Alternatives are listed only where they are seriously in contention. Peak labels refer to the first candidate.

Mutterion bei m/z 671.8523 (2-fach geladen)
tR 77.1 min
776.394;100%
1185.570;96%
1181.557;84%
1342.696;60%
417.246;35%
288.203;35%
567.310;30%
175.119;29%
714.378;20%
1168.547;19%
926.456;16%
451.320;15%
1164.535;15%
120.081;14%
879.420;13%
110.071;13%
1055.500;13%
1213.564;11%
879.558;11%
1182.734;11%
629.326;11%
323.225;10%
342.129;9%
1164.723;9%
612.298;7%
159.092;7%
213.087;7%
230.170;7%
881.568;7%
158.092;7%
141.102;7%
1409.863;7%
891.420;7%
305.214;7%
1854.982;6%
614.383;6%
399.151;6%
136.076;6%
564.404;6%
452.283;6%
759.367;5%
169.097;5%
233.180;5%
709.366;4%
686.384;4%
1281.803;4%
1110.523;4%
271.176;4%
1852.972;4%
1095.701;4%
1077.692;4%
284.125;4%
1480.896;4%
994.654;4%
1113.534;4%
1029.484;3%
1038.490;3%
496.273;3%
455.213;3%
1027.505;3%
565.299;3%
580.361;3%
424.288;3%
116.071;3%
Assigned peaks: 175.119 = y1 +R, 288.203 = y2 +L, 417.246 = y3 +E, 629.326 = y5 +PD, 776.394 = y6 +F, 891.420 = y7 +D, 452.283 = b1 +(+304.21)-F, 567.310 = b2 +D, 714.378 = b3 +F, 926.456 = b5 +PD, 1055.500 = b6 +E, 158.092 = y1-17, 271.176 = y2-17, 612.298 = y5-17, 759.367 = y6-17, 424.288 = a1, 686.384 = a3, 1027.505 = a6, 1342.696 = precursor, 342.129 = int PDE, 455.213 = int PDEL, 120.081 = imm. F, 305.214 = cleaved tag
Assignment: (+304.21)-FDFPDELR, near certain
Modifications: a TMTpro tag on the N-terminus | Calculated mass: 1341.6890 Da | Precursor error: +0.8 ppm | Cleavages seen: 6 of 7 | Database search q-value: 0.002 | Protein match: Myelin-associated glycoprotein (Mag, P07722) | Order not shown by the fragments: P4-D5

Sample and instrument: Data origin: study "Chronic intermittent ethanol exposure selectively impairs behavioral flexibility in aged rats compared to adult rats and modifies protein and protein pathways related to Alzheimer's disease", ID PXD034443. The specimen is from Rattus norvegicus. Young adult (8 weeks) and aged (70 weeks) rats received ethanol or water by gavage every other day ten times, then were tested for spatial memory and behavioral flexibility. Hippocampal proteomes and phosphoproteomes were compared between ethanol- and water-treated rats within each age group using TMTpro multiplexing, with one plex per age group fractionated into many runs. Sample conditions: material: hippocampus; time: aged (70 weeks old at start); tmt mix: ethanol gavage and water gavage rats; fraction: 21. Proteins were cut into peptides with trypsin. The instrument was Q Exactive HF.